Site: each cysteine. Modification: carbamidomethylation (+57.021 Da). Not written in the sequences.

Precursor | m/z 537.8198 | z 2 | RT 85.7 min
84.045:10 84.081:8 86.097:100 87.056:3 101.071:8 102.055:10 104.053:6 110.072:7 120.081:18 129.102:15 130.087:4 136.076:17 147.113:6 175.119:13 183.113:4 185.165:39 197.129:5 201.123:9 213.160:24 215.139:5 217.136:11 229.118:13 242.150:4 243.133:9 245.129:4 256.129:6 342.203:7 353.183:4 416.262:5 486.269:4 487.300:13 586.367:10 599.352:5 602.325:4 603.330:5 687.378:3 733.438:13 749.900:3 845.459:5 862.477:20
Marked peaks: 175.119 (y1 +R); 416.262 (y3 +IQ); 487.300 (y4 +A); 586.367 (y5 +V); 733.438 (y6 +F); 862.477 (y7 +E); 213.160 (b2 +VL); 342.203 (b3 +E); 845.459 (y7-NH3); 185.165 (a2); 215.139 (int LE-CO); 242.150 (int IQ); 243.133 (int LE); 84.045 (imm(E-H2O)); 86.097 (imm(L/I)); 101.071 (imm(Q)); 102.055 (imm(E)); 120.081 (imm(F))
Candidate: VLEFVAIQR
Estimated confidence: 0.99
Modified residues: none
Formula: C50H83N13O13
Precursor mass error: +1.6 ppm
Precursor neutral mass: 1073.625 Da

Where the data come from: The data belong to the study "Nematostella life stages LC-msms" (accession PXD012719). The sample comes from Nematostella vectensis. Protease for the digest: trypsin. Instrument: Q Exactive (fragmentation by HCD).